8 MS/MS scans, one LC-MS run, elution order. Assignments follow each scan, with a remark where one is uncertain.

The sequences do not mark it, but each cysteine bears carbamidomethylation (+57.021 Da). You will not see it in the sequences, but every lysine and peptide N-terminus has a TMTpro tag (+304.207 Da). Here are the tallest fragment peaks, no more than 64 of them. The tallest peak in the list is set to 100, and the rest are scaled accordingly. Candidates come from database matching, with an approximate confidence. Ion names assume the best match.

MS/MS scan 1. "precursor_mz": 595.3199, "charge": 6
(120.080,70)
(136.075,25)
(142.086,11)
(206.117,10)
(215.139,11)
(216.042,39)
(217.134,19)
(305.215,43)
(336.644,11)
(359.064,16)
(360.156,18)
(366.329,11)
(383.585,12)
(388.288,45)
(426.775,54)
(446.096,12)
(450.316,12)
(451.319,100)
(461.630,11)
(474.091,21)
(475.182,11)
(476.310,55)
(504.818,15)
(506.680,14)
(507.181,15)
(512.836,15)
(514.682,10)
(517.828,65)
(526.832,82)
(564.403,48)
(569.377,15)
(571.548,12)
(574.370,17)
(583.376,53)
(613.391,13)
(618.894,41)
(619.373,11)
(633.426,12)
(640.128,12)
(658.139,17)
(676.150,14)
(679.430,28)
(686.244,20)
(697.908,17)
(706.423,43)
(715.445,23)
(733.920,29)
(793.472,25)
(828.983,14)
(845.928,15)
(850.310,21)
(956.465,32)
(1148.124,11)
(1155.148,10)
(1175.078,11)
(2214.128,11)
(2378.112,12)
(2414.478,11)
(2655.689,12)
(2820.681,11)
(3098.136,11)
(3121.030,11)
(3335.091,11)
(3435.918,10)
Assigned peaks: 120.080 Imm-F; 136.075 Imm-Y; 215.139 int(TI); 216.042 Imm-Y(ph); 305.215 cleaved tag; 359.064 int(DY[Phospho]); 360.156 int(DPF); 426.775 b2^2+; 446.096 int(DY[Phospho]S); 451.319 y1; 474.091 int(DDY[Phospho]); 475.182 int(DPFD); 476.310 b3^2+; 517.828 b4-H2O^2+; 526.832 b4^2+; 564.403 y2; 574.370 b5-H2O^2+; 583.376 b5^2+; 613.391 y5^2+; 618.894 b6^2+; 619.373 int(DAK); 633.426 int(KVT); 679.430 y3; 697.908 y7-NH3^2+; 706.423 y7^2+; 733.920 b8^2+; 793.472 y4; 956.465 b11^2+
Sequence: DKVTIADDY[Phospho]SDPFDAKNDLK
Posterior probability: 98%
Mods: phosphorylation on Y9; Calculated mass: 3565.8699 Da; Precursor mass error: +1.6 ppm

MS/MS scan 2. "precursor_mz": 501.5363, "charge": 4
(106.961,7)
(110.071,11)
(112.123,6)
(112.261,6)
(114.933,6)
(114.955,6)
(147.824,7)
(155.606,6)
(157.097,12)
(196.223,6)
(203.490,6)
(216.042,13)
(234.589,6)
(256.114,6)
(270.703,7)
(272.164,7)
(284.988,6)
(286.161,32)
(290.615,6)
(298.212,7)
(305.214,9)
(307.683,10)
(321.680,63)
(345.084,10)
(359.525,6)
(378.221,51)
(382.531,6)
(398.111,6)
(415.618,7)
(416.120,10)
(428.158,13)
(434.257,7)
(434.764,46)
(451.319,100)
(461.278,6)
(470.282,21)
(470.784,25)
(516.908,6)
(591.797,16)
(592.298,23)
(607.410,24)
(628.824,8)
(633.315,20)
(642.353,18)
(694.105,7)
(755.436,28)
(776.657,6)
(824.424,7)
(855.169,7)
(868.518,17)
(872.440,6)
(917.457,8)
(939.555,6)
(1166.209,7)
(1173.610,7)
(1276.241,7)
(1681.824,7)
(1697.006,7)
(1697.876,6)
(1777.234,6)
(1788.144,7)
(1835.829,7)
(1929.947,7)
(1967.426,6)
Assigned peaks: 110.071 Imm-H; 157.097 int(GV); 216.042 Imm-Y(ph); 286.161 b2^2+; 298.212 int(ALL); 305.214 cleaved tag; 321.680 b3^2+; 345.084 int(Y[Phospho]T); 378.221 b4^2+; 398.111 int(AY[Phospho]T-H2O); 416.120 int(AY[Phospho]T); 428.158 int(LAY[Phospho]); 434.257 b1; 434.764 b5^2+; 451.319 y1; 461.278 b6-H2O^2+; 470.282 b6^2+; 470.784 b6^2+ isotope; 591.797 b7^2+; 607.410 y3; 633.315 b8-H2O^2+; 642.353 b3; 755.436 b4; 868.518 b5; 939.555 b6
Sequence: EHALLAY[Phospho]TLGVK
Posterior probability: 95%
Mods: phosphorylation on Y7; Calculated mass: 2002.1150 Da; Precursor mass error: +0.6 ppm

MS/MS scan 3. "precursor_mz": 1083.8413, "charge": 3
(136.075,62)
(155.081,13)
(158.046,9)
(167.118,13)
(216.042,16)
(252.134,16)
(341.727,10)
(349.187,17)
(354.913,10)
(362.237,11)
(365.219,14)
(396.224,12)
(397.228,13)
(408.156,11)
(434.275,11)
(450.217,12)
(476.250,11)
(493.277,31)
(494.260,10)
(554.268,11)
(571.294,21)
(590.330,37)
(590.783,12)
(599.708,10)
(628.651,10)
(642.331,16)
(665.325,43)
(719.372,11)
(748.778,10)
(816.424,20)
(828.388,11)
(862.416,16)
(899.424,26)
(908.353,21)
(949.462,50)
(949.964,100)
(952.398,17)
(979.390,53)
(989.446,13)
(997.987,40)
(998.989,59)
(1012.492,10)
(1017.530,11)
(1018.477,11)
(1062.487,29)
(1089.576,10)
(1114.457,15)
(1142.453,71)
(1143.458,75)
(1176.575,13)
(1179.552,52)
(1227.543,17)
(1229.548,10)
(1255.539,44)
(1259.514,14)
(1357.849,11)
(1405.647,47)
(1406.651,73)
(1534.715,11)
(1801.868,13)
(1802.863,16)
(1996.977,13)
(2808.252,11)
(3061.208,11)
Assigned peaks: 136.075 Imm-Y; 216.042 Imm-Y(ph); 252.134 int(PPG); 349.187 int(PPPG); 362.237 b1; 365.219 int(PPGL); 396.224 int(PGLQ); 493.277 int(PPGLQ); 554.268 y5-NH3; 571.294 y5; 590.330 int(PPPGLQ); 642.331 y6; 665.325 b4; 862.416 y8; 908.353 b5; 949.462 y18^2+; 949.964 y18^2+ isotope; 979.390 b6; 997.987 y19^2+; 1114.457 a7; 1142.453 b7; 1143.458 b7 isotope; 1179.552 y11; 1227.543 a8; 1255.539 b8; 1405.647 y13; 1406.651 y13 isotope
Sequence: GGMDY[Phospho]AYIPPPGLQPEPGYGYAPNQGR
Posterior probability: 70%
Other candidates: GGMDYAY[Phospho]IPPPGLQPEPGYGYAPNQGR (20%)

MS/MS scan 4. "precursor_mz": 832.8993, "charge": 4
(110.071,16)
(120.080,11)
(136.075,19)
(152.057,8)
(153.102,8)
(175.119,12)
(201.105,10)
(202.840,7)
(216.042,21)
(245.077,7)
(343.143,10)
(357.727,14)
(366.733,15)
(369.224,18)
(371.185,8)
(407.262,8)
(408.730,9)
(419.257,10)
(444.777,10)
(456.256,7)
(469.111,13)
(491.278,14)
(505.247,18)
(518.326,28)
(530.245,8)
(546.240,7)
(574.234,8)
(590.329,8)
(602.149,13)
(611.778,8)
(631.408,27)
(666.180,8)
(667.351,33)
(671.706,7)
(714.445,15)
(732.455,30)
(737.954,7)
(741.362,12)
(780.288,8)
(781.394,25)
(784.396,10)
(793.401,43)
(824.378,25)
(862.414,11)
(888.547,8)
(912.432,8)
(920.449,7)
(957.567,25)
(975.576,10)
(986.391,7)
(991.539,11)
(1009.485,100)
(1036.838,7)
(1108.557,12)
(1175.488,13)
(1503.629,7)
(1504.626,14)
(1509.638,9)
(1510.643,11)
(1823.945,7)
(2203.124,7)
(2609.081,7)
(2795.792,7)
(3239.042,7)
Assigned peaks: 136.075 Imm-Y; 175.119 y1; 216.042 Imm-Y(ph); 245.077 int(DE); 343.143 int(PMN); 369.224 y3; 419.257 b1; 456.256 y4; 505.247 y9^2+; 518.326 b2; 602.149 int(DENY[Phospho]); 631.408 b3; 667.351 y6; 714.445 b4-H2O; 732.455 b4; 781.394 y7; 888.547 b6; 912.432 y8; 957.567 b7-H2O; 975.576 b7; 1009.485 y9; 1108.557 y10
Sequence: NVLTVGSVSSEELDENY[Phospho]VPMNPNSPPR
Posterior probability: 70%
Other candidates: NVLTVGSVS[Phospho]SEELDENYVPMNPNSPPR (15%); NVLTVGSVSS[Phospho]EELDENYVPMNPNSPPR (10%)

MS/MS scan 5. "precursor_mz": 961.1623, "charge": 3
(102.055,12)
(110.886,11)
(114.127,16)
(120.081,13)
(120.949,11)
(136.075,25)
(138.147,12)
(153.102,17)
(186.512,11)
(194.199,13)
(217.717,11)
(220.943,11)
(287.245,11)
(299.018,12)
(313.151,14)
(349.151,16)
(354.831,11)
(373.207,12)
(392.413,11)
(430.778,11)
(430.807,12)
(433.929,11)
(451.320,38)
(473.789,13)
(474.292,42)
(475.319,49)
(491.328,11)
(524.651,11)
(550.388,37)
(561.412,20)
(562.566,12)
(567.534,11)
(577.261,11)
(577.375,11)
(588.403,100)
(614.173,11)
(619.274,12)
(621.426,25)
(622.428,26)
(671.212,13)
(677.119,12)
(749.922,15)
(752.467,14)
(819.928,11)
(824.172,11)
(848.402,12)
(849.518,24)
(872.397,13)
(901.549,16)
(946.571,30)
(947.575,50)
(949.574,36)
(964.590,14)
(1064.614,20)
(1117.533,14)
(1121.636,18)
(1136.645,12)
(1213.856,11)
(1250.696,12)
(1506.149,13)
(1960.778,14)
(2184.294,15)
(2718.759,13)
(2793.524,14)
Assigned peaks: 102.055 Imm-E; 136.075 Imm-Y; 313.151 int(PSQ); 451.320 y1; 473.789 y6^2+; 475.319 b2; 550.388 y2; 588.403 b3; 621.426 y3; 752.467 y4; 849.518 y5; 946.571 y6
Sequence: GLLPSQY[Phospho]GQEVYDTPPMAVK
Posterior probability: 75%
Other candidates: GLLPSQYGQEVYDT[Phospho]PPMAVK (5%); GLLPS[Phospho]QYGQEVYDTPPMAVK (5%)

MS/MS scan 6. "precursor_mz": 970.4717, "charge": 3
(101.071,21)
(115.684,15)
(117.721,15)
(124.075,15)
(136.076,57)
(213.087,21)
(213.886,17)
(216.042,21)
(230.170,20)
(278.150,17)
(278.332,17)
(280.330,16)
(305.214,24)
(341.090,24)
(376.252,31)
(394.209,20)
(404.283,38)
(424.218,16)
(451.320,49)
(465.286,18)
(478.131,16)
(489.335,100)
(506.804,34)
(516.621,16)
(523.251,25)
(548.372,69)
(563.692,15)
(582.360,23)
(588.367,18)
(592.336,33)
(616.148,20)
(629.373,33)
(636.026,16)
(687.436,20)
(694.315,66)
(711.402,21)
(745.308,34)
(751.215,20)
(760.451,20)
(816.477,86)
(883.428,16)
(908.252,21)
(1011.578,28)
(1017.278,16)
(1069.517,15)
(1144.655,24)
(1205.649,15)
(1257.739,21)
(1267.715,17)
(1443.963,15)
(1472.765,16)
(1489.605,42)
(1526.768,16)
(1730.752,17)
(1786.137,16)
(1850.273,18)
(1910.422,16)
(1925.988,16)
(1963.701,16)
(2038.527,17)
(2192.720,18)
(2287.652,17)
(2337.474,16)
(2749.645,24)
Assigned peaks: 136.076 Imm-Y; 216.042 Imm-Y(ph); 305.214 cleaved tag; 404.283 b1; 451.320 y1; 582.360 y2; 588.367 b3; 687.436 b4; 711.402 y3; 745.308 y8^2+; 816.477 b5; 908.252 int(PYCDY[Phospho]E); 1144.655 b8; 1257.739 b9; 1489.605 y8
Sequence: VPSVELTNLYPYCDY[Phospho]EMK
Posterior probability: 65%
Other candidates: VPSVELTNLYPY[Phospho]CDYEMK (35%)

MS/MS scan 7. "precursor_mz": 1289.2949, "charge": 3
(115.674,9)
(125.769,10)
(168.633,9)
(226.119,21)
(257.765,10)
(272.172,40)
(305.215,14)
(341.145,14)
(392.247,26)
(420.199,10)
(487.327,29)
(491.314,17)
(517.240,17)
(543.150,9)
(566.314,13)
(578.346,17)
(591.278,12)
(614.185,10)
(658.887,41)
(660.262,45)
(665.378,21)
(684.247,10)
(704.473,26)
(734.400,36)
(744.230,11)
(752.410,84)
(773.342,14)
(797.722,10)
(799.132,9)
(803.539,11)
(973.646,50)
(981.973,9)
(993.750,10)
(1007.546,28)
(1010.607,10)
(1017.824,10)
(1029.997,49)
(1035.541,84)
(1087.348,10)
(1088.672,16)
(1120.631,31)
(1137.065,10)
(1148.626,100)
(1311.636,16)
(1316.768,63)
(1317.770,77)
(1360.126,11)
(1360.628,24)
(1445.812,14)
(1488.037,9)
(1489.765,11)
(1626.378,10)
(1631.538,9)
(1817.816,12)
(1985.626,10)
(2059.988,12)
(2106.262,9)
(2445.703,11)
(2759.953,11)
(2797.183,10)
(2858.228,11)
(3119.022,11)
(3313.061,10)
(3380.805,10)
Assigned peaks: 226.119 int(PQ); 272.172 y2; 305.215 cleaved tag; 341.145 int(PQD); 392.247 b1; 487.327 y6^2+; 491.314 b2; 543.150 int(PSDY[Phospho]); 578.346 b3; 614.185 int(PSDY[Phospho]A); 658.887 y9^2+; 660.262 int(PQDGFD); 665.378 b4; 704.473 y3; 734.400 b5-H2O; 752.410 b5; 803.539 y4; 973.646 y6; 1007.546 a7; 1029.997 y15^2+; 1035.541 b7; 1088.672 y7; 1120.631 a8; 1148.626 b8; 1316.768 y9; 1317.770 y9 isotope; 1445.812 y10
Sequence: SVSSSPWLPQDGFDPSDY[Phospho]AEPMDAVVKPR
Posterior probability: 80%
Other candidates: SVSSSPWLPQDGFDPS[Phospho]DYAEPMDAVVKPR (20%)

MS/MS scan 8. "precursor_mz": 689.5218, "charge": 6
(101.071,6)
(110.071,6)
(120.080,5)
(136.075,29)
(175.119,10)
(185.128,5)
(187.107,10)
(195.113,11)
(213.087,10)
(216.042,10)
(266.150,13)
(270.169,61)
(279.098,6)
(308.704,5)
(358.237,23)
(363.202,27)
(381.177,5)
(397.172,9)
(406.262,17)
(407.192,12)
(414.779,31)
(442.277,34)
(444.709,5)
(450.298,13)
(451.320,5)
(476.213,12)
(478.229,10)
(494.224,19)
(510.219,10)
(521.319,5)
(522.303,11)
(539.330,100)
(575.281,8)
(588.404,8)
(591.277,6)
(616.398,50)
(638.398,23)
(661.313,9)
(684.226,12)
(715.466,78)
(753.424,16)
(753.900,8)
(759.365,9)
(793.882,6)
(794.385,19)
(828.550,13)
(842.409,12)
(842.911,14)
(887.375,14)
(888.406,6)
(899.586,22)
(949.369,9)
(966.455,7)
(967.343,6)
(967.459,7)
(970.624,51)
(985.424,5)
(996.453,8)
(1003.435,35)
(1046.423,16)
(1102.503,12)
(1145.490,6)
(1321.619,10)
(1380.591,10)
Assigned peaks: 136.075 Imm-Y; 175.119 y1; 185.128 int(LA); 195.113 int(PP); 213.087 int(PD); 216.042 Imm-Y(ph); 266.150 int(APP); 270.169 y5^2+; 279.098 int(YD); 363.202 int(APPP); 381.177 int(PAPD); 397.172 int(PPDS); 406.262 b1; 407.192 int(PPPD); 442.277 y4; 478.229 int(PPAPD); 494.224 int(PPPDS); 510.219 int(PPAED); 522.303 y5-NH3; 539.330 y5; 575.281 int(PPPAPD); 588.404 a3; 591.277 int(PPPDSP); 616.398 b3; 638.398 y6; 661.313 y11^2+; 684.226 int(PDLY[Phospho]D); 715.466 b4; 753.424 y7; 793.882 y14^2+; 828.550 b5; 842.409 y15^2+; 842.911 y15^2+ isotope; 899.586 b6; 970.624 b7; 996.453 y8; 1321.619 y11
Sequence: TPLVLAAPPPDSPPAEDVYDVPPPAPDLY[Phospho]DVPPGLR
Posterior probability: 90%
Mods: phosphorylation on Y29; Calculated mass: 4131.0818 Da; Precursor mass error: +1.3 ppm

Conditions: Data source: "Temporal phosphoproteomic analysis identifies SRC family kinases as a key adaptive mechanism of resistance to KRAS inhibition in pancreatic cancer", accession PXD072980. This sample is of Homo sapiens origin. The sample: strain: SU.86.86; material: pancreatic cancer cells. The digestion used trypsin. Fragmentation was carried out by HCD, with Orbitrap Exploris 480 as the instrument.